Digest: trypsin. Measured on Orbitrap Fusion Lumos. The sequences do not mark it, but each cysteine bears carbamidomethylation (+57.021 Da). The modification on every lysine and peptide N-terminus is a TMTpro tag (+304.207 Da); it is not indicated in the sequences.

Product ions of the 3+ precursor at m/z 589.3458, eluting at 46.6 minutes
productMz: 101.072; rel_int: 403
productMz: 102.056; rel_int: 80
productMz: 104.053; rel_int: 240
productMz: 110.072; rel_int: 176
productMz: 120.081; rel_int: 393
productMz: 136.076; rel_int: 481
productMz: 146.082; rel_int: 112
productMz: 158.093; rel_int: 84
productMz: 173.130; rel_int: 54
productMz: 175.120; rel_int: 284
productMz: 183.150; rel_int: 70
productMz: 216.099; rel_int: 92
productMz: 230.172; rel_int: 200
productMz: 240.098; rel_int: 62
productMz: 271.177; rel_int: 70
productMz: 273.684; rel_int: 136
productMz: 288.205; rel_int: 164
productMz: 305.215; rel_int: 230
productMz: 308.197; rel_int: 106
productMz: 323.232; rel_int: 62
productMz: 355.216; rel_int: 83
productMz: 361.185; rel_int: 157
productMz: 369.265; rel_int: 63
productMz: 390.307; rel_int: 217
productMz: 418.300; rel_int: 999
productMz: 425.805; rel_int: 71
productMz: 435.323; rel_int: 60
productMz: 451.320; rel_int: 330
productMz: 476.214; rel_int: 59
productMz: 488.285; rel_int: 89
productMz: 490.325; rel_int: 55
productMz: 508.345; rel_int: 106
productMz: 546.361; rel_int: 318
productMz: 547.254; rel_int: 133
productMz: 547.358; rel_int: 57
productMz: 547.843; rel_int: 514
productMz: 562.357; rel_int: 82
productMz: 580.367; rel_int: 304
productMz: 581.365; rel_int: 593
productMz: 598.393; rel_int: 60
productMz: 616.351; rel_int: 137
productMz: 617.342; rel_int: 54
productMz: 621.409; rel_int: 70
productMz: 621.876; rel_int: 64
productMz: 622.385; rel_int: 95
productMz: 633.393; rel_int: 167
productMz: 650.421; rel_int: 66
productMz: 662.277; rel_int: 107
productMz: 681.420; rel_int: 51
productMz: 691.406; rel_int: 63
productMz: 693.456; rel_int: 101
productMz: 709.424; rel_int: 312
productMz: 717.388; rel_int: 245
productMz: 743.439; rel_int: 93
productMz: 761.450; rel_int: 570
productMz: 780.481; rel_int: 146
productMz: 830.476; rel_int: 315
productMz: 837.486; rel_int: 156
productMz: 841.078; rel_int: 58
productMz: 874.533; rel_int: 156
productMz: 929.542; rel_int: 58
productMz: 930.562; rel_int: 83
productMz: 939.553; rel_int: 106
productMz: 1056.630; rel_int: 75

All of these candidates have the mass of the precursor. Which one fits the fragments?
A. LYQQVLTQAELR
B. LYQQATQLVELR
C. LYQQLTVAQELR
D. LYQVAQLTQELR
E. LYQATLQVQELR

A, namely LYQQVLTQAELR. Number of matched b and y ions: 11 for A, 7 for B, 8 for C, 5 for D and 5 for E.

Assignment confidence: 0.99
Peak annotations: 175.120 -> y1, 288.205 -> y2, 488.285 -> y4, 616.351 -> y5, 717.388 -> y6, 830.476 -> y7, 929.542 -> y8, 418.300 -> b1, 581.365 -> b2, 709.424 -> b3, 837.486 -> b4, 158.093 -> y1-NH3, 271.177 -> y2-NH3, 691.406 -> b3-H2O, 390.307 -> a1, 101.072 -> imm Q, 102.056 -> imm E, 136.076 -> imm Y, 305.215 -> intact tag